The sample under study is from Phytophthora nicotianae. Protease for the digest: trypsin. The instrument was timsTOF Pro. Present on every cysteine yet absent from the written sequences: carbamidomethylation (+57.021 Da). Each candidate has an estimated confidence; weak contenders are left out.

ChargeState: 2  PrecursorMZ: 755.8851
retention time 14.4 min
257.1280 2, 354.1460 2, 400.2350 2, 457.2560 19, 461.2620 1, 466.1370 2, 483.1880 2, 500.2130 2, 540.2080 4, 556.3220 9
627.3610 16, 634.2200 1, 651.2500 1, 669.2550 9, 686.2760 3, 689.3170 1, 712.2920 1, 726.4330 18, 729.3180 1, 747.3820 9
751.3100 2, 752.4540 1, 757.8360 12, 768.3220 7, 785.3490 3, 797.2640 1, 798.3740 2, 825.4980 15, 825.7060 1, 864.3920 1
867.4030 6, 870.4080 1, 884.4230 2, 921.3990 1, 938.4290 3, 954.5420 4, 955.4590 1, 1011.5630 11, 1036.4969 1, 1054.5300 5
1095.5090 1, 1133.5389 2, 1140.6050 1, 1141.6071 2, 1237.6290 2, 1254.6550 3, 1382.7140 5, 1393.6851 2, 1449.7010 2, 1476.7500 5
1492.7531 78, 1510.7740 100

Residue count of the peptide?
Number of residues: 15.

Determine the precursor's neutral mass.
1509.756 Da, found by subtracting 1.00728 from the m/z and multiplying the difference by 2.

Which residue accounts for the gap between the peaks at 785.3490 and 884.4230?
The peaks are 99.0740 apart, matching valine (V) with residue mass 99.0684.

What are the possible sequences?
QQNEGEVVAVGPGAR
Estimated confidence: very strong, 99%

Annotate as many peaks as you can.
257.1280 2 b2, 354.1460 2 b3-17, 400.2350 2 y4, 457.2560 19 y5, 461.2620 1 ?, 466.1370 2 ?, 483.1880 2 b4-17, 500.2130 2 b4, 540.2080 4 b5-17, 556.3220 9 y6
627.3610 16 y7, 634.2200 1 ?, 651.2500 1 ?, 669.2550 9 b6-17, 686.2760 3 b6, 689.3170 1 ?, 712.2920 1 ?, 726.4330 18 y8, 729.3180 1 ?, 747.3820 9 p-17(2+)
751.3100 2 ?, 752.4540 1 ?, 757.8360 12 ?, 768.3220 7 b7-17, 785.3490 3 b7, 797.2640 1 ?, 798.3740 2 ?, 825.4980 15 y9, 825.7060 1 ?, 864.3920 1 ?
867.4030 6 b8-17, 870.4080 1 ?, 884.4230 2 b8, 921.3990 1 ?, 938.4290 3 b9-17, 954.5420 4 y10, 955.4590 1 b9, 1011.5630 11 y11, 1036.4969 1 b10-18, 1054.5300 5 b10
1095.5090 1 ?, 1133.5389 2 ?, 1140.6050 1 y12, 1141.6071 2 y12 13C, 1237.6290 2 y13-17, 1254.6550 3 y13, 1382.7140 5 y14, 1393.6851 2 ?, 1449.7010 2 ?, 1476.7500 5 ?
1492.7531 78 ?, 1510.7740 100 p

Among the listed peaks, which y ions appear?
y4, y5, y6, y7, y8, y9, y10, y11, y12, y13 and y14.